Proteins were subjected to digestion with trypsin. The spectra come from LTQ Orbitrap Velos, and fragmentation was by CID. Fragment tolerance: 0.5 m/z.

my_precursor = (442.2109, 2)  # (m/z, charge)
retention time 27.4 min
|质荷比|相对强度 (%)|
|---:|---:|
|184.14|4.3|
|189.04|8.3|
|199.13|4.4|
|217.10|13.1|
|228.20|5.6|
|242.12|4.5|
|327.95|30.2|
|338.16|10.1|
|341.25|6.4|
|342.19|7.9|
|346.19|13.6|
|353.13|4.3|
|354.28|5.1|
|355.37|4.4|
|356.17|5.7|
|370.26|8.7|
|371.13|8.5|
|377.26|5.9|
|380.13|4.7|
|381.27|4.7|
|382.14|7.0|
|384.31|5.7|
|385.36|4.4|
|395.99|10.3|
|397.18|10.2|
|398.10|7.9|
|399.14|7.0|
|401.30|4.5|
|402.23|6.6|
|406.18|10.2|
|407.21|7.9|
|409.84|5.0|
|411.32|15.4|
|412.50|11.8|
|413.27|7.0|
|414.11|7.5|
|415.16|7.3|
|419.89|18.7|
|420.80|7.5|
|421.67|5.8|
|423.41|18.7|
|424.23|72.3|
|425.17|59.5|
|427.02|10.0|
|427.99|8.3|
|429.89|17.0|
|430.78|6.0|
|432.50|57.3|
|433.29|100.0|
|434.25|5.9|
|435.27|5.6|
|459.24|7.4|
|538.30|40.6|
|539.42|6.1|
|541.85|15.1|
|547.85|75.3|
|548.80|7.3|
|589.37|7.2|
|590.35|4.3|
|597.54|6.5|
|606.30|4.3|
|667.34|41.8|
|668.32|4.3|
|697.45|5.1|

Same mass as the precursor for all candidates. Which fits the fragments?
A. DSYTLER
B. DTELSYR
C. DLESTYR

Candidate B. Matching the b and y ions to the spectrum gives 2 for A, 8 for B and 3 for C.

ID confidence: 99%
Peak identities: 338.16 is y2, 538.30 is y4, 667.34 is y5, 217.10 is b2, 346.19 is b3, 459.24 is b4, 199.13 is b2-H2O, 189.04 is a2, 433.29 is precursor-H2O(2+), 539.42 is y4 isotope, 668.32 is y5 isotope